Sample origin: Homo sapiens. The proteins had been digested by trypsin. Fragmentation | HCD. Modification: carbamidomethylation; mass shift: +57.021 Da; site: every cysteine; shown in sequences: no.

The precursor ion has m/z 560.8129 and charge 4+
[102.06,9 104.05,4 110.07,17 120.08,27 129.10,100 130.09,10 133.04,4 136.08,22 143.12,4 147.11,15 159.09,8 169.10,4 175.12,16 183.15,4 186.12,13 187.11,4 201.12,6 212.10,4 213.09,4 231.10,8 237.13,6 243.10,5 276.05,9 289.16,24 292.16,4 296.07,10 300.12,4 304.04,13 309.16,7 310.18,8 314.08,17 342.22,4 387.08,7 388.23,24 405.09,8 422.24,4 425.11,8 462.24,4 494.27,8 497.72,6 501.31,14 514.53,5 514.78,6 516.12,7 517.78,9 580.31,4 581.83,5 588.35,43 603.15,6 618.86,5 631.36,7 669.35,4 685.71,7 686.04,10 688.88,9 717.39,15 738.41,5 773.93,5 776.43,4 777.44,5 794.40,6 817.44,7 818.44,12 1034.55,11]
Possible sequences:
* GKPPNISAVDVKPKDEAALYK [very strong]
Calculated mass: 2239.2212 Da | Error: +0.6 ppm | Protein match: Sal-like protein 4 (SALL4, Q9UJQ4) | Position in protein: 361-381 | Species: Homo sapiens | Neutral mass: 2239.222 Da | Residues whose order the peaks leave open: G1-K2, P3-N5, S7-A8, P13-D15, E16-L19
Assigned peaks: {"y1 +K": 147.11, "y2 +Y": 310.18, "y9": 1034.55, "y9 2+": 517.78, "y10 2+ +K": 581.83, "y11 2+ +V": 631.36, "y12 2+ +D": 688.88, "y13 2+ +V": 738.41, "y15 2+ +SA": 817.44, "y19 3+": 685.71, "y19 4+": 514.53, "b2 +GK": 186.12, "b5 +PPN": 494.27, "b15 2+": 773.93, "y1-H2O": 129.10, "y1-NH3": 130.09, "y2-H2O": 292.16, "b2-NH3": 169.10, "internal-PPN": 309.16, "internal-PPNI": 422.24, "internal-PPNISA": 580.31, "Imm-E": 102.06, "Imm-Y": 136.08, "y19 4+ isotope": 514.78, "y19 3+ isotope": 686.04}